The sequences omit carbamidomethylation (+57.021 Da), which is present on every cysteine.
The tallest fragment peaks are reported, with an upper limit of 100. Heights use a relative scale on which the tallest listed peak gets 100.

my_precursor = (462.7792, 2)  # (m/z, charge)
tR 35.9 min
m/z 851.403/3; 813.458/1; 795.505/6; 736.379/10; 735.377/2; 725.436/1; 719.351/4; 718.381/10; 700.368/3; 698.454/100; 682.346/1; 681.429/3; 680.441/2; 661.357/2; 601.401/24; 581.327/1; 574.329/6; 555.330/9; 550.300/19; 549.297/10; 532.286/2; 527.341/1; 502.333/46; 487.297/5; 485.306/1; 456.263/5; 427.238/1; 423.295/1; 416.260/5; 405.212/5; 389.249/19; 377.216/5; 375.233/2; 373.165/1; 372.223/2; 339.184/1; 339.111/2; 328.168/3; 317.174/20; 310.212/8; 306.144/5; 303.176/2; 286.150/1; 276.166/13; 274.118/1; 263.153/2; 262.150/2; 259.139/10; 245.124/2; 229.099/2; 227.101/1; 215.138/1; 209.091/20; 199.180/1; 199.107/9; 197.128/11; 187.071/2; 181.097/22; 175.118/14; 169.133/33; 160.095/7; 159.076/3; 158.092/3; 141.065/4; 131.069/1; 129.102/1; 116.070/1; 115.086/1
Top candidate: EPPVLITR (secure)
Mods: none; Chemical formula: C42H73N11O12; Calculated monoisotopic mass: 923.5440 Da; Error: -0.2 ppm; Bonds covered: 7 of 7; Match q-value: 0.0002; Protein: Myosin-binding protein C, cardiac-type (Mybpc3, O70468); Species: Mus musculus; Observed mass: 923.544 Da
Peak annotations: y1 at 175.118, y2 at 276.166, y3 at 389.249, y4 at 502.333, y5 at 601.401, y6 at 698.454, y7 at 795.505, b2 at 227.101, y1-17 at 158.092, y2-17 at 259.139, y3-17 at 372.223, y4-17 at 485.306, y6-18 at 680.441, y6-17 at 681.429, b2-18 at 209.091, b3-18 at 306.144, b4-18 at 405.212, a2 at 199.107, int. PV-28 at 169.133, int. PV at 197.128, int. IT at 215.138, int. PVL at 310.212, int. PVLI at 423.295

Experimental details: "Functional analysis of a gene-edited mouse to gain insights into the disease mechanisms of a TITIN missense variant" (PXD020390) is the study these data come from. The sample derives from Mus musculus. Heart proteins fractionated into myofilament and cytoplasmic fractions; digestion on S-Trap 96-well plates following the manufacturer's protocol; LC-MS/MS on a Q Exactive. The sample: material: heart. Protease: trypsin. The instrument used was Q Exactive.